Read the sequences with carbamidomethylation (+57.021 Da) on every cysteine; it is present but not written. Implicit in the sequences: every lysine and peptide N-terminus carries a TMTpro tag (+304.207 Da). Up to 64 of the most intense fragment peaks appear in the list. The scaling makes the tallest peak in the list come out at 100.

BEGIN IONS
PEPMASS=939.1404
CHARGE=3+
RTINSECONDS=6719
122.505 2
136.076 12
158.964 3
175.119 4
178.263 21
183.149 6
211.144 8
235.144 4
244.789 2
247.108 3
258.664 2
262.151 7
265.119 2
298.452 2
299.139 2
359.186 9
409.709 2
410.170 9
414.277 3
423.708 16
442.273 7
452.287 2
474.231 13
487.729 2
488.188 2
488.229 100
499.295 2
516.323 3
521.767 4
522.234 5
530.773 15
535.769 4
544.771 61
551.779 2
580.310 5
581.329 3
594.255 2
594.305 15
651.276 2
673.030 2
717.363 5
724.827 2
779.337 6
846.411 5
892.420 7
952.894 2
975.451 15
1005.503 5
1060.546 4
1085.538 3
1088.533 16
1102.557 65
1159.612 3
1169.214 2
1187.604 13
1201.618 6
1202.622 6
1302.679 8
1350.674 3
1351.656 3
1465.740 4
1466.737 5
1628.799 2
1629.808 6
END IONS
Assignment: HGW[Dioxidation]EELVYYTVPLIQEMESR 90%
Modifications: dioxidation on W3 | Formula: C121[13C]7H192N28[15N]2O39S | Theoretical neutral mass: 2814.3859 Da | Error: +4.8 ppm | Intensity explained: 80% | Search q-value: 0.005 | Source protein: Protein NipSnap homolog 2 (Nipsnap2, O55126) | Species: Mus musculus | Observed mass: 2814.399 Da
Marked peaks: 175.119 -> y_1, 262.151 -> y_2, 522.234 -> y_4, 651.276 -> y_5, 779.337 -> y_6, 892.420 -> y_7, 1005.503 -> y_8, 1102.557 -> y_9, 551.779 -> y_9^2+, 1201.618 -> y_10, 1302.679 -> y_11, 1465.740 -> y_12, 1628.799 -> y_13, 442.273 -> b_1, 499.295 -> b_2, 717.363 -> b_3, 359.186 -> b_3^2+, 846.411 -> b_4, 423.708 -> b_4^2+, 975.451 -> b_5, 488.229 -> b_5^2+, 1088.533 -> b_6, 544.771 -> b_6^2+, 1187.604 -> b_7, 594.305 -> b_7^2+, 1350.674 -> b_8, 1085.538 -> y_9-NH3, 535.769 -> b_6-H2O^2+, 414.277 -> a_1, 1060.546 -> a_6, 1159.612 -> a_7, 183.149 -> internal PL-CO, 211.144 -> internal PL, 247.108 -> internal YT-H2O, 265.119 -> internal YT, 452.287 -> internal PLIQ, 581.329 -> internal PLIQE, 136.076 -> immonium Y, 1202.622 -> y_10 M+1, 1466.737 -> y_12 M+1

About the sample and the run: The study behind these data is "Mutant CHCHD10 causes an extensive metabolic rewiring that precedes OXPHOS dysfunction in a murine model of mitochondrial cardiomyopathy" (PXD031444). Sample: Mus musculus. Sample conditions: material: heart. Proteolytic enzyme: trypsin. Acquisition: HCD on Orbitrap Fusion Lumos.